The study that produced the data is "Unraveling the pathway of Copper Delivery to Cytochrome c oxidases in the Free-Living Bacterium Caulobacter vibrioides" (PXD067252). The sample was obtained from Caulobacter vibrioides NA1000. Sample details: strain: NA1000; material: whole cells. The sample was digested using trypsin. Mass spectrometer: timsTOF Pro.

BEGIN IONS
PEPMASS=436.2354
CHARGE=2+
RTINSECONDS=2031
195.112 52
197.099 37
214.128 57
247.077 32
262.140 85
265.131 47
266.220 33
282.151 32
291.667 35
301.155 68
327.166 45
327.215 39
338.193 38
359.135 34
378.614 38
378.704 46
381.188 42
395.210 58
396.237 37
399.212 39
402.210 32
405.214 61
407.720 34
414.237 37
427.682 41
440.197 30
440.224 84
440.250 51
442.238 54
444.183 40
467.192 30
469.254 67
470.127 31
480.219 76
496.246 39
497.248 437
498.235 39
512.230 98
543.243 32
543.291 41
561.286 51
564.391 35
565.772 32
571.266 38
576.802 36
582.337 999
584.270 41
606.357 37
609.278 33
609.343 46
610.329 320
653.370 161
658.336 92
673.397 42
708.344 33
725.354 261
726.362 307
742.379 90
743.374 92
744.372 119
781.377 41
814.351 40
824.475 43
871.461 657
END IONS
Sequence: GRPEGLDK (99%)
PTMs: none | Monoisotopic mass: 870.4559 Da | Precursor mass error: +0.4 ppm | Intensity explained: 58% | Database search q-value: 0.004 | Protein: Aldehyde dehydrogenase (CCNA_00424, A0A0H3C6U9) | Protein positions: 349-356 | Observed mass: 870.456 Da | Order not fixed by the main ion series: none
Peak labels:
214.128 → b2
262.140 → y2
399.212 → y7-NH3²⁺
407.720 → y7²⁺
414.237 → y4-H2O
440.224 → b4
469.254 → a5
480.219 → b5-NH3
497.248 → b5
512.230 → PEGLD internal
561.286 → y5
582.337 → a6
610.329 → b6
658.336 → y6
725.354 → b7
871.461 → prec